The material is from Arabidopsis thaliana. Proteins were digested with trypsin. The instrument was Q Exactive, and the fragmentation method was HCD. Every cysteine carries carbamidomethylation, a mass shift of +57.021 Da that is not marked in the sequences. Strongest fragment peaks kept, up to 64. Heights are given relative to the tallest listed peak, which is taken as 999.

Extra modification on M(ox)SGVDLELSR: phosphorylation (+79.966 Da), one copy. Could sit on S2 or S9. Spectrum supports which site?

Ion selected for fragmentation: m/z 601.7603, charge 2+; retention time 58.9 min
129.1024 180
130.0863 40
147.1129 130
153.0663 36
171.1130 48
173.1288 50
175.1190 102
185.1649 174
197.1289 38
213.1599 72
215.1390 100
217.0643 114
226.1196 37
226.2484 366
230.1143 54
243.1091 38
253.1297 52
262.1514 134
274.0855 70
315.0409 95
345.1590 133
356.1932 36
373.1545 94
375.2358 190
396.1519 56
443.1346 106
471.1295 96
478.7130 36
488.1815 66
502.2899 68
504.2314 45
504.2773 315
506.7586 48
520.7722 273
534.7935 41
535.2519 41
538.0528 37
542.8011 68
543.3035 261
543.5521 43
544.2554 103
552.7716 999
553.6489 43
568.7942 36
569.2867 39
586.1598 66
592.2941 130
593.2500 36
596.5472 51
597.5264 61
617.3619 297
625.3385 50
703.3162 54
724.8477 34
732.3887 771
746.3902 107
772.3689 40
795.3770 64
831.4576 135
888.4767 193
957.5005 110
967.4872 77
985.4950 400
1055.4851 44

The site is S2, and the peptide is written M(ox)S(ph)GVDLELSR. The signal assigned to y4 at 504.2773, y5 at 617.3619 and y6 at 732.3887 is compatible with S2 and not with S9.

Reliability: 99%
Assignments: y1 (175.12), y2 (262.15), y3 (375.24), y4 (504.28), y5 (617.36), y6 (732.39), y7 (831.46), y8 (888.48), y9 (1055.49), b2 (315.04), b4 (471.13), b5 (586.16), y9-H3PO4 (957.50), b2-H3PO4 (217.06), b3-H3PO4 (274.09), b4-H3PO4 (373.15), b5-H3PO4 (488.18), a4 (443.13), precursor-H3PO4^2+ (552.77), precursor-NH3^2+ (593.25)